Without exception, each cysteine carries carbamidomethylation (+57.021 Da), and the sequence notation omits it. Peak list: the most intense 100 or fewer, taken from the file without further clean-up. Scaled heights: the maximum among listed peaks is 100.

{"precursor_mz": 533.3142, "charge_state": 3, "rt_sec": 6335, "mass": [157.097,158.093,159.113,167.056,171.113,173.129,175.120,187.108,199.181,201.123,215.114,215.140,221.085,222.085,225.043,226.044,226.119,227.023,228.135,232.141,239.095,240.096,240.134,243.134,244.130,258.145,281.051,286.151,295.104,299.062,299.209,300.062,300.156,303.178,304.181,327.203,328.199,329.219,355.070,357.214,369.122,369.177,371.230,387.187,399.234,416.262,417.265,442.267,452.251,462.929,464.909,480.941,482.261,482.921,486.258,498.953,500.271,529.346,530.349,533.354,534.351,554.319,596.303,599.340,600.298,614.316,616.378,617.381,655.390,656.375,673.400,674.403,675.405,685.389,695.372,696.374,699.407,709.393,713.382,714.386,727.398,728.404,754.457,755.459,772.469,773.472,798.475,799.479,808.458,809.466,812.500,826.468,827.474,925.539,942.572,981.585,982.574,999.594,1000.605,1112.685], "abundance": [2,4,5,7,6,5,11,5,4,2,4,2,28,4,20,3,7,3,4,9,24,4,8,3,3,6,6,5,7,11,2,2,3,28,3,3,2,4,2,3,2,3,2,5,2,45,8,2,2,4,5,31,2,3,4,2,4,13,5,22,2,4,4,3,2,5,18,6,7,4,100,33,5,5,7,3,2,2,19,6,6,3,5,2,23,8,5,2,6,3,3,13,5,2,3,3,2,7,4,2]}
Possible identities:
  VSGLELGGLVGSLIAGR | 99%
Modifications: none
Formula: C70H124N20O22
Mass error: +0.5 ppm
Explained intensity: 69%
Bond coverage: 15 of 16
Protein: Major facilitator superfamily (MFS) profile domain-containing protein (CHLRE_16g688850v5, A0A2K3CU49)
Position in protein: 439-455
Explained peaks:
175.12  y1
232.14  y2
303.18  y3
416.26  y4
529.35  y5
616.38  y6
673.40  y7
772.47  y8
942.57  y10
999.59  y11
1112.69  y12
187.11  b2
244.13  b3
357.21  b4
486.26  b5
599.34  b6
713.38  b8
826.47  b9
925.54  b10
158.09  y1-NH3
215.11  y2-NH3
286.15  y3-NH3
399.23  y4-NH3
655.39  y7-H2O
656.38  y7-NH3
328.20  y7-H2O++
754.46  y8-H2O
981.59  y11-H2O
226.12  b3-H2O
695.37  b8-H2O
808.46  b9-H2O
159.11  a2
329.22  a4
685.39  a8
798.48  a9
157.10  int VG
171.11  int GL
173.13  int SL-CO
201.12  int SL
215.14  int LE-CO
228.14  int LGG
240.13  int SGL-H2O
243.13  int LE
258.15  int SGL
300.16  int GLE
327.20  int GGLV
371.23  int GSLI
387.19  int SGLE
304.18  y3 iso1
417.27  y4 iso1
530.35  y5 iso1
617.38  y6 iso1
674.40  y7 iso1
675.41  y7 iso2
696.37  b8-H2O iso1
714.39  b8 iso1
755.46  y8-H2O iso1
773.47  y8 iso1
799.48  a9 iso1
809.47  b9-H2O iso1
827.47  b9 iso1
1000.61  y11 iso1

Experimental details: The specimen is from Chlamydomonas reinhardtii. Mildly lysed cells crosslinked with DMTMM, thylakoids purified and separated by BN-PAGE; LHL4 bands excised, re-crosslinked, in-gel digested; 180 min LC gradient, Orbitrap Exploris 480, stepped HCD, charge 3-8. Protein cleavage by trypsin. Mass spectrometer used: Orbitrap Exploris 480.